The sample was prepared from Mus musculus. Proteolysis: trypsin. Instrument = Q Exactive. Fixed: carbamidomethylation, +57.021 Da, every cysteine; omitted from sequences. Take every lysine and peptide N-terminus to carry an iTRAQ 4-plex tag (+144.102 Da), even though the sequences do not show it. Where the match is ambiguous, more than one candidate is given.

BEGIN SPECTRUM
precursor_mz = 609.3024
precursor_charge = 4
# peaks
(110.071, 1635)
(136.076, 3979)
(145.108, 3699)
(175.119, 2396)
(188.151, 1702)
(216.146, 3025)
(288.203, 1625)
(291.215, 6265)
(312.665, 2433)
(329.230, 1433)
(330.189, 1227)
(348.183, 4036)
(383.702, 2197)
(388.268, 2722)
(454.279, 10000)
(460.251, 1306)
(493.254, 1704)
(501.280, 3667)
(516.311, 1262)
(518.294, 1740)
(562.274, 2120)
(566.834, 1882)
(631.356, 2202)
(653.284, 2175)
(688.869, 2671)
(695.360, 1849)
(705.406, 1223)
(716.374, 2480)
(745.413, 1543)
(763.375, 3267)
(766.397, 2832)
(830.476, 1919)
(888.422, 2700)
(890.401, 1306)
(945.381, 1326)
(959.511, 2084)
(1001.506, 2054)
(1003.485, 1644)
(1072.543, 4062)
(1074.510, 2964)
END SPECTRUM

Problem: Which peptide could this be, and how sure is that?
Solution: GQYCYELDETAVRPGYPK
Reliability: 99%

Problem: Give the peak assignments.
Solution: 136.076 Imm-Y, 145.108 cleaved tag, 291.215 y1, 330.189 b2, 388.268 y2, 493.254 b3, 516.311 y8^2, 566.834 y9^2, 631.356 y10^2, 653.284 b4, 688.869 y11^2, 705.406 y5, 745.413 y12^2

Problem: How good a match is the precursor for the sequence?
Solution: Since the calculated m/z is 609.3042, the error works out to -3.0 ppm.

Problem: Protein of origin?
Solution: Vitronectin (Vtn, P29788), residues 176 to 193.

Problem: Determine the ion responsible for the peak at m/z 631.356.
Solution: m/z: 631.356 | Ion: y10^2 | Description: the last 10 residues (ETAVRPGYPK), charge 2+

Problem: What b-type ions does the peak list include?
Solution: b2, b3 and b4.